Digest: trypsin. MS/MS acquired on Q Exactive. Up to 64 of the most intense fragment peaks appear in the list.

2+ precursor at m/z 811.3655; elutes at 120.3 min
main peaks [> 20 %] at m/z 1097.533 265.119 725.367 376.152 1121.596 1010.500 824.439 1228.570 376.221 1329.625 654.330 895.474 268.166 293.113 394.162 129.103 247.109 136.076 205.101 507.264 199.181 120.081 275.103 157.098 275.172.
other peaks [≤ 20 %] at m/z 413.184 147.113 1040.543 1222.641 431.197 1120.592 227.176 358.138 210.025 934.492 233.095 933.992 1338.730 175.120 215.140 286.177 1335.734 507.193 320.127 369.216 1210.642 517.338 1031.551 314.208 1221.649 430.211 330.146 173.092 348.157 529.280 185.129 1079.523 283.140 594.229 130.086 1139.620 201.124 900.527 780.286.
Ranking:
1. EYTMSDAVAFMTGAK: 0.99
PTMs: none
Chemical formula: C70H108N16O24S2
Share of listed intensity explained: 65%
Bond coverage: 12 of 14
Fragment assignments: y1 147.11, y3 275.17, y4 376.22, y5 507.26, y6 654.33, y7 725.37, y8 824.44, y9 895.47, y10 1010.50, y11 1097.53, y12 1228.57, y13 1329.63, b2 293.11, b3 394.16, y1-H2O 129.10, y1-NH3 130.09, y2-NH3 201.12, y11-H2O 1079.52, b2-H2O 275.10, b3-H2O 376.15, b4-H2O 507.19, b5-H2O 594.23, b7-H2O 780.29, a2 265.12, internal TM-CO 205.10, internal TM 233.10, internal TMS 320.13, immonium F 120.08, immonium Y 136.08